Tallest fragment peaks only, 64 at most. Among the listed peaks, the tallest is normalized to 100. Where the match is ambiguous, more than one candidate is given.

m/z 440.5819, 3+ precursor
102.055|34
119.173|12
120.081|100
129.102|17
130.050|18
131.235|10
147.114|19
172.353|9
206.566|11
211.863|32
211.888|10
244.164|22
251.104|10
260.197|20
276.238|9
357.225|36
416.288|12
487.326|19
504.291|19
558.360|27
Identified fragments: [(147.114, "y1 +K"), (260.197, "y2 +L"), (416.288, "y4 +GV"), (487.326, "y5 +A"), (244.164, "y5^2"), (558.360, "y6 +A"), (357.225, "b3 +RSI"), (504.291, "b4 +F"), (129.102, "y1-H2O"), (102.055, "immonium E"), (120.081, "immonium F")]
Peptide call: RSIFEEAAGVLK [secure]
Chemical formula: C59H98N16O18
Calculated mass: 1318.7245 Da
Intensity explained: 73%
Protein match: Chromosome partition protein Smc (smc, P51834)
Organism: Bacillus subtilis
Observed mass: 1318.724 Da

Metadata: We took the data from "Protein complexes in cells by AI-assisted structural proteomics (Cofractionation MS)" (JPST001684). The specimen is from Bacillus subtilis subsp. subtilis str. 168. Sample details: strain: 168. Protease: trypsin. Spectra were acquired on Q Exactive.